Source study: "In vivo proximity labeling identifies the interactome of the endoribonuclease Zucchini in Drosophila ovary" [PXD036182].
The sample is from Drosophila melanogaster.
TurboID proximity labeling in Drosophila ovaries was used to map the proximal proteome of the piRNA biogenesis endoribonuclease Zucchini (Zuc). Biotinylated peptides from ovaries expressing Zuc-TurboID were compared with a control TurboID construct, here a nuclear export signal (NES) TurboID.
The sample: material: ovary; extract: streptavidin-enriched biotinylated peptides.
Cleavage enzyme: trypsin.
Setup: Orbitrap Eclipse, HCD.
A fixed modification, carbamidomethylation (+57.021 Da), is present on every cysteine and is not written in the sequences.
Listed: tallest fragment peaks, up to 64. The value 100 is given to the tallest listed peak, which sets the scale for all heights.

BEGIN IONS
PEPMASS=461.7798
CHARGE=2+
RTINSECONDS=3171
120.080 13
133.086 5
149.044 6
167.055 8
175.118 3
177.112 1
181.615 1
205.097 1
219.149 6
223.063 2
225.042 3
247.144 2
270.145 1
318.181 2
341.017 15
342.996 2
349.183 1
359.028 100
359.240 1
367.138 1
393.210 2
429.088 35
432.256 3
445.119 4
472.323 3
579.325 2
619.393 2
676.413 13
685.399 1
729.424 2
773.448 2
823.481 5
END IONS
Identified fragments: y1 +R = 175.118 | y3 +IA = 359.240 | y4 +L = 472.323 | y5 +F = 619.393 | y6 +G = 676.413 | y7 +F = 823.481 | b2 +VF = 247.144 | a2 = 219.149 | immonium F = 120.080
Candidate sequences:
  VFGFLIAR, probability 0.99
Molecular formula: C46H71N11O9
Calculated monoisotopic mass: 921.5436 Da
Precursor error: +1.5 ppm
Explained intensity: 19%
Cleavages seen: 6 of 7
Protein: Ubiquitin-protein ligase E3C (Dmel\CG3356, Q9W196)
Position in protein: 191-198
Observed mass: 921.545 Da